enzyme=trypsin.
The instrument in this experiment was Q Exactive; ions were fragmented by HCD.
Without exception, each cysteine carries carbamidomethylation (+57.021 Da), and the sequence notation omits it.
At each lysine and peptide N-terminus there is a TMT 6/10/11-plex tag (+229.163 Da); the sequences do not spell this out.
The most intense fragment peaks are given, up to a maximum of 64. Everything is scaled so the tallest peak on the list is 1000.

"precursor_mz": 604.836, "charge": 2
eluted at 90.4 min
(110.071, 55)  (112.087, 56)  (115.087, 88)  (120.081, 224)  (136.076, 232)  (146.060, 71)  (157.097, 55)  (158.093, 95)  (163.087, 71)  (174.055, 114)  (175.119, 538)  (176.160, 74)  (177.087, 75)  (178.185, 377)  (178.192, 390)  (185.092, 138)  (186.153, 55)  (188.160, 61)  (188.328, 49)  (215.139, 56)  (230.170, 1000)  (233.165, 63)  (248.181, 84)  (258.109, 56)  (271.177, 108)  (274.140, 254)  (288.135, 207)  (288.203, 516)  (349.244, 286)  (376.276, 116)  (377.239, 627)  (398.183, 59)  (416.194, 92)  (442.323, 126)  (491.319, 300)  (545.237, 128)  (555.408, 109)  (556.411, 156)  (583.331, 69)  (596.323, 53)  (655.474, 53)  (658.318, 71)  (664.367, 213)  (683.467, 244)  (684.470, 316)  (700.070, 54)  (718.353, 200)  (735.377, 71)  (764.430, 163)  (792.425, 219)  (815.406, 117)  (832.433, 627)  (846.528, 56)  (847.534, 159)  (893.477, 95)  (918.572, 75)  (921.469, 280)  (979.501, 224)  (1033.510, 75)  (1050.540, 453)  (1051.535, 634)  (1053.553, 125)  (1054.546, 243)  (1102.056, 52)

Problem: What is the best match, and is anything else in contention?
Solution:
#1 FPW[+3.9949]QELR | high

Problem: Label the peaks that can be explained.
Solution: 112.09 [R-NH3 immonium], 120.08 [F immonium], 158.09 [y1-NH3], 175.12 [y1], 230.17 [whole tag], 271.18 [y2-NH3], 288.20 [y2], 349.24 [a1], 377.24 [b1], 416.19 [internal PW[+3.9949]Q], 545.24 [internal PW[+3.9949]QE], 596.32 [precursor-NH3 2+], 658.32 [internal PW[+3.9949]QEL], 664.37 [b3], 718.35 [y5-NH3], 735.38 [y5], 764.43 [a4], 792.43 [b4], 815.41 [y6-NH3], 832.43 [y6], 893.48 [a5], 921.47 [b5]

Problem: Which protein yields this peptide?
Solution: Endoplasmic reticulum aminopeptidase 2 (ERAP2, Q6P179), residues 62 to 68.

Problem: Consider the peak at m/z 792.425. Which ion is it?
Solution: m/z: 792.425 | Ion: b4 | Description: the first 4 residues (FPWQ), charge 1+

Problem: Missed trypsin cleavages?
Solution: None were missed.

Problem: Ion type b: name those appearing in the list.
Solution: b1, b3, b4 and b5.